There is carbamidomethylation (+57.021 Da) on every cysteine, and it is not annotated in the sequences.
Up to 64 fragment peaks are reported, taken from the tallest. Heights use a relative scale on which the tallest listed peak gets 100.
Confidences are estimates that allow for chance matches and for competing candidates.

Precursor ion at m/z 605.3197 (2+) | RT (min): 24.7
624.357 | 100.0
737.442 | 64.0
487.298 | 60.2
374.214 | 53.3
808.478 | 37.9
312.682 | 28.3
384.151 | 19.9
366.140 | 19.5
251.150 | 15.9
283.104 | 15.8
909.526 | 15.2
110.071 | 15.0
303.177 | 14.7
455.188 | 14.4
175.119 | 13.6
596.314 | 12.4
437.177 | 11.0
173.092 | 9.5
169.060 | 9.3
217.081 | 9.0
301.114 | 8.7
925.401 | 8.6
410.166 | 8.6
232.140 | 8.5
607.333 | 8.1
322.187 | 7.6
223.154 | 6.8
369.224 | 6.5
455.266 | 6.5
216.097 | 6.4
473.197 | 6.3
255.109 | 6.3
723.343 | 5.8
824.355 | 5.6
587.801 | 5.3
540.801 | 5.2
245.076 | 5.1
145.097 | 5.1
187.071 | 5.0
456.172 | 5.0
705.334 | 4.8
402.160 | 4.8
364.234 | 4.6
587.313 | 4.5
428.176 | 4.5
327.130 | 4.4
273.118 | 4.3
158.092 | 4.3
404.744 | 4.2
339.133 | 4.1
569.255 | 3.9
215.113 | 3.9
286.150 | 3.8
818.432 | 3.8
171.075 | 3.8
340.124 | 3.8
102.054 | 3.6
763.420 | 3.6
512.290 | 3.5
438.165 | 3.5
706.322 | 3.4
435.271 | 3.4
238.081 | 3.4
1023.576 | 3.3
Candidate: EGNTALHLAAGR
Assignment confidence: firm, 99%
Could also be: nothing close
Modifications: none
Formula: C50H84N18O17
Mass error: -1.1 ppm
Matched intensity: 84%
Neutral mass: 1208.625 Da
Marked peaks: 624.357 -> y6; 737.442 -> y7; 487.298 -> y5; 374.214 -> y4; 808.478 -> y8; 312.682 -> y6^2; 384.151 -> b4-H2O; 251.150 -> LH internal; 283.104 -> b3-H2O; 909.526 -> y9; 110.071 -> imm(H); 303.177 -> y3; 455.188 -> b5-H2O; 175.119 -> y1; 596.314 -> prec-H2O^2; 173.092 -> TA internal; 169.060 -> b2-H2O; 301.114 -> b3; 232.140 -> y2; 607.333 -> y6-NH3; 322.187 -> ALH internal; 223.154 -> LH-CO internal; 369.224 -> y7^2; 455.266 -> y9^2; 216.097 -> NT internal; 473.197 -> b5; 723.343 -> b7; 540.801 -> y11^2; 145.097 -> TA-CO internal; 187.071 -> b2; 456.172 -> b5-NH3; 705.334 -> b7-H2O; 402.160 -> b4; 364.234 -> LHL internal; 273.118 -> a3; 158.092 -> y1-NH3; 404.744 -> y8^2; 569.255 -> b6-NH3; 215.113 -> y2-NH3; 286.150 -> y3-NH3; 102.054 -> a1; 512.290 -> y10^2; 435.271 -> ALHL internal; 1023.576 -> y10

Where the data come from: The sample: run type: standard. Frag. method: HCD. The peptides are synthetic standards.